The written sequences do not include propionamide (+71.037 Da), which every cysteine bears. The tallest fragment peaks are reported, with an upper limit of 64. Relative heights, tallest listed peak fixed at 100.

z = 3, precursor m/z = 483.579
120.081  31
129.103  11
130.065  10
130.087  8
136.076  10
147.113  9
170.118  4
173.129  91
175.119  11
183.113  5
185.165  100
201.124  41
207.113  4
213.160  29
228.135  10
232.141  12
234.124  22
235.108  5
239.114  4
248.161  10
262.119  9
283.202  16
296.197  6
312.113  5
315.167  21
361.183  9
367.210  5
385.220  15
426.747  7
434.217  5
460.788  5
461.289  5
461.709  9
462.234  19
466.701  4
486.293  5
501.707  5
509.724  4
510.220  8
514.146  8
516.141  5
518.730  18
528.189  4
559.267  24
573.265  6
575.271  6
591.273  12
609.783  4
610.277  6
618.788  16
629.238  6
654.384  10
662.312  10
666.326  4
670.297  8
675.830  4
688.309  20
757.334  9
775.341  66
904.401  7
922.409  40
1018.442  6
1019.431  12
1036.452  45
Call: VLSLNFSECHTK
Chance of being right: 0.99
Elemental formula: C63H101N17O20S
Calculated mass: 1447.7129 Da
Matched intensity: 81%
Cleavages seen: 10 of 11
Protein match: Ras GTPase-activating protein-binding protein 2 (G3BP2, Q9UN86)
Position in protein: 65-76
Species: Homo sapiens
Neutral mass: 1447.715 Da
Order not fixed by the main ion series: V1-L2
Peak identities:
y1	147.11
y2	248.16
y3	385.22
y4	559.27
y5	688.31
y6	775.34
y7	922.41
y7^2	461.71
y8	1036.45
y8^2	518.73
y9^2	575.27
y10^2	618.79
b2	213.16
y1-H2O	129.10
y1-NH3	130.09
y3-H2O	367.21
y5-H2O	670.30
y6-H2O	757.33
y7-H2O	904.40
y8-H2O	1018.44
y8-NH3	1019.43
y8-H2O^2	509.72
y8-NH3^2	510.22
y10-H2O^2	609.78
y10-NH3^2	610.28
y11-H2O^2	666.33
a2	185.17
LS-CO internal	173.13
LS-H2O internal	183.11
LS internal	201.12
FS-CO internal	207.11
LN internal	228.14
NF-CO internal	234.12
FS internal	235.11
HT internal	239.11
NF internal	262.12
CH internal	312.11
SLN internal	315.17
SLNF internal	462.23
SECH internal	528.19
imm F	120.08

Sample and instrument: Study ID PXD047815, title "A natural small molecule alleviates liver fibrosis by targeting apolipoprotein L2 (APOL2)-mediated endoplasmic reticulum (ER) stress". Sample source (organism): Homo sapiens. The sample: strain: LX-2; material: cell lysate; treatment: TGF-β1. Cleaved with trypsin. The mass spectrometer used was Q Exactive, with HCD as the fragmentation method.